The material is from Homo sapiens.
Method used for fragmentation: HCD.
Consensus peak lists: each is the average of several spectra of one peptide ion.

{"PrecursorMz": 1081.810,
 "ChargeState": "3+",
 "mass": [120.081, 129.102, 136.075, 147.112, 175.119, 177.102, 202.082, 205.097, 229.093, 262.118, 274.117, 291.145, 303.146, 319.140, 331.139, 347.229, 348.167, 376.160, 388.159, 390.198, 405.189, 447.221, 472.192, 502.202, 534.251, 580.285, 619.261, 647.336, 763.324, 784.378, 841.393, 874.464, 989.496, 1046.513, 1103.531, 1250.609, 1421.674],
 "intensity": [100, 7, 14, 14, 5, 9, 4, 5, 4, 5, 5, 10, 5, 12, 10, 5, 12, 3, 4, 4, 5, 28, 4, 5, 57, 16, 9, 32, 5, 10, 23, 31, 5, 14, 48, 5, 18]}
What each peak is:
- 147.11: y_1
- 390.20: y_3
- 447.22: y_4
- 534.25: y_5
- 647.34: y_6
- 874.46: y_9
- 989.50: y_10
- 1046.51: y_11
- 1103.53: y_12
- 1250.61: y_13
- 1421.67: y_16
- 202.08: b_3
- 129.10: y_1-H2O
- 331.14: b_4-H2O
- 388.16: b_5-H2O
- 502.20: b_7-H2O
- 177.10: internal FG-CO
- 205.10: internal FG
- 229.09: internal GGGG
- 262.12: internal FGG
- 319.14: internal FGGG
- 120.08: immonium F
First choice: GGSFGGGSFGGGGFGGGGFGGGFGGGFGGDGGLLSGNEK
Chance of being right: 90%
PTMs: none | Molecular formula: C142H195N41O48 | Calculated mass: 3242.4078 Da | Cleavages seen: 12 of 38 | Source protein: Keratin, type I cytoskeletal 10 (KRT10, P13645) | Residues: 109-147 | Taxon: Homo sapiens